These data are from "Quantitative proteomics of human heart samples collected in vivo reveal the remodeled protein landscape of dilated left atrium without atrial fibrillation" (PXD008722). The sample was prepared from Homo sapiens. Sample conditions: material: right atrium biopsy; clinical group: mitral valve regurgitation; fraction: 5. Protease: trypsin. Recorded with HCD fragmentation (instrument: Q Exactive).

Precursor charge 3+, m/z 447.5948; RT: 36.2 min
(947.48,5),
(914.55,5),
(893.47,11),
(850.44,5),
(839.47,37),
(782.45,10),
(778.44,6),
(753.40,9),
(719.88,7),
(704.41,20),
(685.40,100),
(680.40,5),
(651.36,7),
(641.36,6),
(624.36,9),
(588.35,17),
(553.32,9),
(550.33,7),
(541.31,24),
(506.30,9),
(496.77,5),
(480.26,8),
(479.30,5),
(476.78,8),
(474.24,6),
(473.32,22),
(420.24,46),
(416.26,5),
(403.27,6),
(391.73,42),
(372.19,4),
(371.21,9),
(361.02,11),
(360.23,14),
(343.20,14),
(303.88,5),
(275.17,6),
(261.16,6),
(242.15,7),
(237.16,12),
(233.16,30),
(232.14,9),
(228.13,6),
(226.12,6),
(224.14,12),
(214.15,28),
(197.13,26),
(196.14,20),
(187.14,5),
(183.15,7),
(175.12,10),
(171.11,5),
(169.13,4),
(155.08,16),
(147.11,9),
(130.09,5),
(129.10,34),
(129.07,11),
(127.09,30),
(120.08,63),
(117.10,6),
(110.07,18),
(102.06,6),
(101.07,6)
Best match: QIFIGPPDIKGR
Probability correct: 99%
Runners-up: none
Formula: C62H101N17O16
Monoisotopic mass: 1339.7612 Da
Error: +1.0 ppm
Bonds covered: 10 of 11
Protein match: Mitochondrial inner membrane m-AAA protease component AFG3L2 (AFG3L2, Q9Y4W6)
Taxon: Homo sapiens
Precursor neutral mass: 1339.763 Da
Residues the ladder does not order: Q1-I2
Fragment assignments: [(101.07, "a1"), (120.08, "imm(F)"), (127.09, "int. GP-CO"), (155.08, "int. GP"), (171.11, "int. IG"), (175.12, "y1"), (214.15, "a2"), (224.14, "b2-H2O"), (232.14, "y2"), (233.16, "int. IF-CO"), (237.16, "y4++"), (242.15, "b2"), (261.16, "int. IF"), (343.20, "y6++"), (360.23, "y3"), (371.21, "b3-H2O"), (372.19, "b3-NH3"), (391.73, "y7++"), (420.24, "y8++"), (473.32, "y4"), (476.78, "y9++"), (541.31, "b5-H2O"), (588.35, "y5"), (685.40, "y6"), (782.45, "y7"), (839.47, "y8"), (850.44, "b8-H2O")]